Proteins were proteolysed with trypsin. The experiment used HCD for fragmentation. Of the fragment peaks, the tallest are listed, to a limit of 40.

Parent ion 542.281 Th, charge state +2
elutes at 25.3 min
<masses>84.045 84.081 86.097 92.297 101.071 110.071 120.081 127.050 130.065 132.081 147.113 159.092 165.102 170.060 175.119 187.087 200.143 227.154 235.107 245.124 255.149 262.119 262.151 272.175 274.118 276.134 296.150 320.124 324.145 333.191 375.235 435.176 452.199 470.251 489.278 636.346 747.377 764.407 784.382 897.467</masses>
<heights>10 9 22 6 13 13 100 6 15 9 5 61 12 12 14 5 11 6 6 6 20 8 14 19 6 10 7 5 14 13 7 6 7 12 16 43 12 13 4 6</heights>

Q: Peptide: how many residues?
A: 7 residues in total.

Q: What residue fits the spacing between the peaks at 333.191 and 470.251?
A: The step is 137.060; histidine (H) has residue mass 137.059 and matches it.

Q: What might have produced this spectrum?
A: WLQWHWK (high, 99%)

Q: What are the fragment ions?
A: 84.05 -> immonium Q-17 | 84.08 -> immonium K-17 | 86.10 -> immonium L/I | 101.07 -> immonium Q | 110.07 -> immonium H | 147.11 -> y1 | 159.09 -> immonium W | 272.18 -> a2 | 333.19 -> y2 | 470.25 -> y3 | 784.38 -> y5 | 897.47 -> y6
Looks chimeric with: GDFQFNISR, 2+, precursor 542.26. Ions: 175.12 -> y1 | 262.15 -> y2 | 320.12 -> b3 | 375.24 -> y3 | 489.28 -> y4 | 636.35 -> y5 | 764.41 -> y6